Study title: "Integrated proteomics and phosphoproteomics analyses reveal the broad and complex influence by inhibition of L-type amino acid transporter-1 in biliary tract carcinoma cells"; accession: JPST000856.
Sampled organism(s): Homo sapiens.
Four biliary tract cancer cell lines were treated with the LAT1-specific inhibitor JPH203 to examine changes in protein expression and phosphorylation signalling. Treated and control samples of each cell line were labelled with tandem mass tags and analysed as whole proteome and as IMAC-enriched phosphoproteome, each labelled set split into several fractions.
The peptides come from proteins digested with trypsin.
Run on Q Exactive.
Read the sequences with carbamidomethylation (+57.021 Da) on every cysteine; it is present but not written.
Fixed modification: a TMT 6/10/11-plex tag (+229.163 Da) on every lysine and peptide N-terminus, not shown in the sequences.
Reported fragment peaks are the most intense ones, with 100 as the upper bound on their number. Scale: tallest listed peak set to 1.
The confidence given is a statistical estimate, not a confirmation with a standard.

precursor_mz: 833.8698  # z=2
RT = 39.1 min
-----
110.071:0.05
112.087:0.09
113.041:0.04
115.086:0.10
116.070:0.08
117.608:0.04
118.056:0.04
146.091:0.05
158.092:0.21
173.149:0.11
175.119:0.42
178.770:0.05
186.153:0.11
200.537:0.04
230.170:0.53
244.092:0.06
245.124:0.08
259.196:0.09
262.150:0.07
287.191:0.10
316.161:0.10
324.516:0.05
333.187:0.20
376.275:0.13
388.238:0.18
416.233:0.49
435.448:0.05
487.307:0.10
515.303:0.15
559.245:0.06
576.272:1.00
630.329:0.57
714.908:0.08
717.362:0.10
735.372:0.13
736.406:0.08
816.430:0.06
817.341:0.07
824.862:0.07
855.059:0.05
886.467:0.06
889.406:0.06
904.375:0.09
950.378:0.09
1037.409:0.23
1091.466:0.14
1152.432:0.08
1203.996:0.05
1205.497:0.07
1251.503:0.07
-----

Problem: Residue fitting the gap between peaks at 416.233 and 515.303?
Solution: Observed difference: 99.070. Matching residue: valine (V). Residue mass: 99.068.

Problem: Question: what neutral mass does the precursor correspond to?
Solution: It is 1665.725 Da, since (m/z − 1.00728) × 2 gives that value.

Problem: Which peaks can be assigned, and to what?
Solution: 112.087 (immonium R-NH3); 158.092 (y1-NH3); 175.119 (y1); 230.170 (whole tag); 244.092 (int(GGE)); 245.124 (y2-NH3); 259.196 (a1); 262.150 (y2); 287.191 (b1); 316.161 (y3-NH3); 333.187 (y3); 388.238 (a2); 416.233 (b2); 487.307 (a3); 515.303 (b3); 559.245 (y6-NH3); 576.272 (y6); 630.329 (b4); 717.362 (b5); 817.341 (y9-H2O); 824.862 (precursor-H2O++); 889.406 (b7); 950.378 (y10); 1037.409 (y11); 1091.466 (b9); 1152.432 (y12); 1251.503 (y13)

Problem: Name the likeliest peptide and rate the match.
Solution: GEVDSN[+0.9840]GSDGGEASR (0.95)

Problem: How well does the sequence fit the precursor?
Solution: By calculation the m/z is 833.8713, which means an error of -1.8 ppm.

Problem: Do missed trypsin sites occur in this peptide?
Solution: Zero missed sites.